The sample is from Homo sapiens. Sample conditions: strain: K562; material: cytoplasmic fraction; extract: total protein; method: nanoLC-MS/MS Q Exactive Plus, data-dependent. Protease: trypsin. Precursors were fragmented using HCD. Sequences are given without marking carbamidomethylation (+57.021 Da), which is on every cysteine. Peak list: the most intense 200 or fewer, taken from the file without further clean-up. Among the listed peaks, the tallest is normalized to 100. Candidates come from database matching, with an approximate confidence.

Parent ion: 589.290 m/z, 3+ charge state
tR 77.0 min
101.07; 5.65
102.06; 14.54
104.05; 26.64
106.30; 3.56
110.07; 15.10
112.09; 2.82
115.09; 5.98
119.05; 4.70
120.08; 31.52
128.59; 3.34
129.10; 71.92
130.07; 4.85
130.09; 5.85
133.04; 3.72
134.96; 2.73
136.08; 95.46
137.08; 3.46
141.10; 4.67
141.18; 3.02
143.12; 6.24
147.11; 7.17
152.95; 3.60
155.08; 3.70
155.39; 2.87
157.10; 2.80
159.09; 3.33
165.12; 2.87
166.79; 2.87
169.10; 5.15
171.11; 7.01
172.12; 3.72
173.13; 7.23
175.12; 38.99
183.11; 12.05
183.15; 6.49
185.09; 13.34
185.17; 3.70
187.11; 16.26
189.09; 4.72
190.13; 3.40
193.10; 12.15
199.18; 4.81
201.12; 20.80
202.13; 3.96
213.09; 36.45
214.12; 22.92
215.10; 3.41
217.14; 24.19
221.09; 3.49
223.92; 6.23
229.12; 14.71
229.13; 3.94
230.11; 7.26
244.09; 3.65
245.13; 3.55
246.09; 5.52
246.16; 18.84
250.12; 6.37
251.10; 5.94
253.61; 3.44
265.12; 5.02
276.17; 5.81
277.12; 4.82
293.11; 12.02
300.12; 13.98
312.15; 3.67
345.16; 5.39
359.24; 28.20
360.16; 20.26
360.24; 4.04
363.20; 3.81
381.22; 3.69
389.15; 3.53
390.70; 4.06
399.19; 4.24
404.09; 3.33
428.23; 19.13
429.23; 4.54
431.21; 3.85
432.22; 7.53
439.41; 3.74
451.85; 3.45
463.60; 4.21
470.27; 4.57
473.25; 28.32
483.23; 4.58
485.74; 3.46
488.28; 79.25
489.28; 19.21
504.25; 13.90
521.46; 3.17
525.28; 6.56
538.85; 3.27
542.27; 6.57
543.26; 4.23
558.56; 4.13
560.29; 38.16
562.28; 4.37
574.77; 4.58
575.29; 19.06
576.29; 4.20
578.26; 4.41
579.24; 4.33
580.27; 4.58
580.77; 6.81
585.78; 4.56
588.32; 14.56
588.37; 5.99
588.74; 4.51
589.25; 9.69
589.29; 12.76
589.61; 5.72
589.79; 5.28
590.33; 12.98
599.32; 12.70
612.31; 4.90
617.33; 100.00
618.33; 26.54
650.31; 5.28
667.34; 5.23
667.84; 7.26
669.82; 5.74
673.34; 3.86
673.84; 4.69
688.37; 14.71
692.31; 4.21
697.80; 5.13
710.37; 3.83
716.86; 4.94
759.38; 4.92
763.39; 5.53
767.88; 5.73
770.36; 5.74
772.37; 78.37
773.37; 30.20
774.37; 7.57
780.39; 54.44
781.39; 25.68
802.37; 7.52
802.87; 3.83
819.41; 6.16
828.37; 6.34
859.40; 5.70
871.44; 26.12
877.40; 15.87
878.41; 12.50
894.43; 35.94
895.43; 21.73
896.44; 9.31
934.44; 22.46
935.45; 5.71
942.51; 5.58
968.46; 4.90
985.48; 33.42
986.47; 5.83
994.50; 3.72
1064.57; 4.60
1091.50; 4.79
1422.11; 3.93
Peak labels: y1 +R = 175.12 | y2 +A = 246.16 | y3 +L = 359.24 | y4 +E = 488.28 | y5 +E = 617.33 | y6 +Y = 780.39 | y6++ = 390.70 | y7 +N = 894.43 | b4 = 473.25 | b5 +S = 560.29 | b7 +PD = 772.37 | b8 +V = 871.44 | b9 +N = 985.48 | b10++ +Y = 574.77 | y2-NH3 = 229.13 | y4-H2O = 470.27 | y5-H2O = 599.32 | y7-NH3 = 877.40 | y9-NH3 = 1091.50 | b5-H2O = 542.27 | b5-NH3 = 543.26 | b9-NH3 = 968.46 | internal SP-CO = 157.10 | internal VS-H2O = 169.10 | internal SP = 185.09 | internal VS = 187.11 | internal PD = 213.09 | internal NV = 214.12 | internal DV = 215.10 | internal MN = 246.09 | internal YE-CO = 265.12 | internal YE = 293.11 | internal SPD = 300.12 | internal PDV = 312.15 | internal MNV = 345.16 | internal VSPD = 399.19 | imm(E) = 102.06 | imm(M) = 104.05 | imm(R-NH3) = 112.09 | imm(Y) = 136.08 | imm(Y) 13C = 137.08 | y3 13C = 360.24 | y4 13C = 489.28 | y5 13C = 618.33 | b7 13C = 773.37 | b7 13C2 = 774.37 | y6 13C = 781.39 | y7-NH3 13C = 878.41 | y7 13C = 895.43 | y7 13C2 = 896.44
Leading candidate: KMNVSPDVNYEELAR at M+1, highly likely, 90%
Modified residues: none
Chemical formula: C75H121N21O26S
Theoretical neutral mass: 1763.8512 Da
Matched intensity: 57%
Cleavages seen: 10 of 14
Residues the ladder does not order: K1-V4, P6-D7